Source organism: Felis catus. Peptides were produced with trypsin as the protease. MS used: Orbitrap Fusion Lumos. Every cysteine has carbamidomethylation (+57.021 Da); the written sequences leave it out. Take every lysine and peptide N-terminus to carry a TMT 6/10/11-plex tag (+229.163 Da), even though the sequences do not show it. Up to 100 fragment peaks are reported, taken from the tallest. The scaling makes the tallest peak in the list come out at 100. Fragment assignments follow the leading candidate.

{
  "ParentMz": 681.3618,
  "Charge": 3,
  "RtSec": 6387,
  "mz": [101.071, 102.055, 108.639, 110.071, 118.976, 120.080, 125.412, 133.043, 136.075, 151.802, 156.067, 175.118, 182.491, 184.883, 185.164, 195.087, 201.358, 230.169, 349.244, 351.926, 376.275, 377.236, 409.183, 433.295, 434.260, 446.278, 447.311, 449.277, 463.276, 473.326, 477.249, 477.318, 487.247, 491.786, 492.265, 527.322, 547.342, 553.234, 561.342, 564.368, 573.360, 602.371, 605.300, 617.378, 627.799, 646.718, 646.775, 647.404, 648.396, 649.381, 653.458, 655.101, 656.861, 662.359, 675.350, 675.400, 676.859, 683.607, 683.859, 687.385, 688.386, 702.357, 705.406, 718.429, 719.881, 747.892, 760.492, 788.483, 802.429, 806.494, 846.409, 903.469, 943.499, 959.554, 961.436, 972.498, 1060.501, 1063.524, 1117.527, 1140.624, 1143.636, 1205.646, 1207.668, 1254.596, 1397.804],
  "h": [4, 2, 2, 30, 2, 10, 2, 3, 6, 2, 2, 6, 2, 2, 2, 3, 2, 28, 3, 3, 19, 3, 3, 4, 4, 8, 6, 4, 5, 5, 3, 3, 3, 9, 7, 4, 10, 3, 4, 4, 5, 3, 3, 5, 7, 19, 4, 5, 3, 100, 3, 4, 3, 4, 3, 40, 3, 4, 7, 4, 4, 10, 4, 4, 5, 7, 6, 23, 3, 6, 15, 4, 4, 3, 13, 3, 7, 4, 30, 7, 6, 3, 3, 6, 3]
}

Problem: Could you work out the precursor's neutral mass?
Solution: From (m/z − 1.00728) × 3 we get 2041.064 Da.

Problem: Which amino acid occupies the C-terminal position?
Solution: Arginine, written R.

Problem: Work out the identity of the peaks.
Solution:
175.12 y(1) +R
605.30 y(5)
702.36 y(6) +P
846.41 y(8) +GS
961.44 y(9) +D
1060.50 y(10) +V
1117.53 y(11) +G
1254.60 y(12) +H
627.80 y(12)^2
434.26 b(2) +GF
547.34 b(3) +L
675.40 b(4) +Q
788.48 b(5) +L
463.28 b(6)^2 +H
491.79 b(7)^2 +G
747.89 b(13)^2
647.40 a(4)
760.49 a(5)
675.35 precursor-18^3
409.18 internal HGVD
101.07 immonium Q
102.06 immonium E
110.07 immonium H
120.08 immonium F
230.17 tag ion

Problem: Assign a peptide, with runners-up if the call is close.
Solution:
1. GFLQLHGVDGSPGMLER (prob. 99%)

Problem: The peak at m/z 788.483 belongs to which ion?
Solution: m/z 788.483 is labelled b(5), which refers to the first 5 residues (GFLQL), charge 1+.

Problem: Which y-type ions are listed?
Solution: y1, y5, y6, y8, y9, y10, y11 and y12.